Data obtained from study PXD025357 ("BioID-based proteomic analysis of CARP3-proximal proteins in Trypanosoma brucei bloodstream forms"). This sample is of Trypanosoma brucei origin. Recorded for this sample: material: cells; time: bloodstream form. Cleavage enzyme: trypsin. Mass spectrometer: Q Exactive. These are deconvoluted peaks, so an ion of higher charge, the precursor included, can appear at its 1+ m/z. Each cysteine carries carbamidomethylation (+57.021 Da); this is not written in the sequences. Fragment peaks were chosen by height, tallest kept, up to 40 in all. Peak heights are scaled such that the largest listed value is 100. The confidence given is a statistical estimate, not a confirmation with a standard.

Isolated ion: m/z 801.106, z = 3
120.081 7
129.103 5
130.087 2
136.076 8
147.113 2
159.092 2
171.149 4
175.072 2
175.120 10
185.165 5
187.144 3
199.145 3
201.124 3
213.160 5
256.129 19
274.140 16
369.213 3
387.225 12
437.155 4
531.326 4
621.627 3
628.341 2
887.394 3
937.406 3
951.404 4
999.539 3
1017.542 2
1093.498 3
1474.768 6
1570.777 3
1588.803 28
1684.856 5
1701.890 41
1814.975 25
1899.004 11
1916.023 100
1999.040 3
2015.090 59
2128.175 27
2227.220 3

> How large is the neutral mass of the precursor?
Multiplying (m/z − 1.00728) by 3 gives a neutral mass of 2400.296 Da.

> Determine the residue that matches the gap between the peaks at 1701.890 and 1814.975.
The two peaks differ by 113.085; this matches leucine or isoleucine (L/I), residue mass 113.084.

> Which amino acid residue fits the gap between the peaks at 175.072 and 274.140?
Gap 99.068: valine (V), residue mass 99.068.

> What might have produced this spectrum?
SSVLVTLLNSQLENTRDEVKR (0.99)

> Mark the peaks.
* 175.072 = b2
* 175.120 = y1
* 185.165 = int(VL-CO)
* 201.124 = int(VT)
* 213.160 = int(VL)
* 256.129 = b3-H2O
* 274.140 = b3
* 369.213 = b4-H2O
* 387.225 = b4
* 531.326 = y4
* 628.341 = y5-H2O
* 999.539 = y8-H2O
* 1017.542 = y8
* 1474.768 = y12
* 1588.803 = y13
* 1684.856 = y14-NH3
* 1701.890 = y14
* 1814.975 = y15
* 1899.004 = y16-NH3
* 1916.023 = y16
* 2015.090 = y17
* 2128.175 = y18

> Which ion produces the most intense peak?
Assignment for m/z 1916.023: y16, i.e. the last 16 residues (TLLNSQLENTRDEVKR), charge 1+.

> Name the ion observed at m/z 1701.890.
Ion: y14. m/z: 1701.890. Corresponds to the last 14 residues (LNSQLENTRDEVKR), charge 1+.

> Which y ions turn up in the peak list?
y1, y4, y8, y12, y13, y14, y15, y16, y17 and y18.

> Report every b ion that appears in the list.
b2, b3 and b4.